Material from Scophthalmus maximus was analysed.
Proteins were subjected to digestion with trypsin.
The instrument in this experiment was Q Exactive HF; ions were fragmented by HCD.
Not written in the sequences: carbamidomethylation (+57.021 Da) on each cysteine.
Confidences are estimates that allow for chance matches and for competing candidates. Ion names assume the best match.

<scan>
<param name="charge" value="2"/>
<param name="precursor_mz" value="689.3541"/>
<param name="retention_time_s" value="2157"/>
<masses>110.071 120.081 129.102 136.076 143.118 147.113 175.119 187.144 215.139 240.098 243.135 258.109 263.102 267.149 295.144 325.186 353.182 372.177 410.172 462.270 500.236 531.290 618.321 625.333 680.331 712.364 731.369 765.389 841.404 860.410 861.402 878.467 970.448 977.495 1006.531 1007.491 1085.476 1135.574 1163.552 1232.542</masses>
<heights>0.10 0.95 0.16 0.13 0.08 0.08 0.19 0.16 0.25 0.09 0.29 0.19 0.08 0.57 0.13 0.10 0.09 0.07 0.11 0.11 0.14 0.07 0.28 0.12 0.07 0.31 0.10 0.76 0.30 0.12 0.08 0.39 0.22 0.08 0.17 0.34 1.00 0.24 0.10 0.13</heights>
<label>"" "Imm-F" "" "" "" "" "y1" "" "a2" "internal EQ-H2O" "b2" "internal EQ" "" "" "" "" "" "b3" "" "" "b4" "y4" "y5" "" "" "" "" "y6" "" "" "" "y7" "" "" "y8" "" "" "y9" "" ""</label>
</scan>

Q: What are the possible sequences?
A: LEEQIFSEVQR (99%)
Likely also present: FFDEESYSSLR, 2+, precursor 690.31. Ions: 295.144 = b2, 410.172 = b3, 462.270 = y4, 625.333 = y5, 712.364 = y6, 841.404 = y7, 970.448 = y8, 1085.476 = y9, 1232.542 = y10